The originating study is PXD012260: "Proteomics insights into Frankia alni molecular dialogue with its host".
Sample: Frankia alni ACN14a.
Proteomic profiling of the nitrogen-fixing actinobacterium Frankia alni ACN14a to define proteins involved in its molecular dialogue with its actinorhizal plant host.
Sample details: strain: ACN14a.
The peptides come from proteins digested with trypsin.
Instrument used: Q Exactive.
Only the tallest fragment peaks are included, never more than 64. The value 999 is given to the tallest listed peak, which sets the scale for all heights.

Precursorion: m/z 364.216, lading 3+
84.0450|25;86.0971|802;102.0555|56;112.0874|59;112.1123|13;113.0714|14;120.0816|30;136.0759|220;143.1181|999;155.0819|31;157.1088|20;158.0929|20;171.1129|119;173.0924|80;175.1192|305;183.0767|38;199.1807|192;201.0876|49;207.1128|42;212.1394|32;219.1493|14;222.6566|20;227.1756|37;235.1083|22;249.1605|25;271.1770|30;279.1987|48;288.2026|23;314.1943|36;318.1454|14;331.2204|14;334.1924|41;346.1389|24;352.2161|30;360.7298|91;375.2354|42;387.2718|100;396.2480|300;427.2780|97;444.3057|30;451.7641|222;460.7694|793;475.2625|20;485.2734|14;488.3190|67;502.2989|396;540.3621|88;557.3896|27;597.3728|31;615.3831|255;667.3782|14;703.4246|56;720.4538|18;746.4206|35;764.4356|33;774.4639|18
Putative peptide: GIEAYLLRR
Match probability: 0.99
Competing matches: none found
Modifications: none; Formula: C49H83N15O13; Intensity explained: 79%; Protein: Nudix hydrolase domain-containing protein (FRAAL6553, Q0RBK8); Location: 18-26; Residues the ladder does not order: G1-I2
Identified fragments: 143.1181 [a2]; 86.0971 [immonium L/I]; 460.7694 [y7++]; 175.1192 [y1]; 396.2480 [y6++]; 451.7641 [y7-H2O++]; 136.0759 [immonium Y]; 199.1807 [internal LL-CO]; 171.1129 [b2]; 427.2780 [y3-NH3]; 360.7298 [y5++]; 540.3621 [y4-NH3]; 173.0924 [internal EA-CO]; 112.0874 [immonium R-NH3]; 102.0555 [immonium E]; 703.4246 [y5-NH3]; 201.0876 [internal EA]; 279.1987 [y4++]; 207.1128 [internal AY-CO]; 183.0767 [internal EA-H2O]; 227.1756 [internal LL]; 314.1943 [y2-NH3]; 352.2161 [y5-NH3++]; 444.3057 [y3]; 557.3896 [y4]; 84.0450 [immonium E-H2O]; 235.1083 [internal AY]; 222.6566 [y3++]; 158.0929 [y1-NH3]; 157.1088 [y1-H2O]; 774.4639 [y6-NH3]; 720.4538 [y5]; 331.2204 [y2]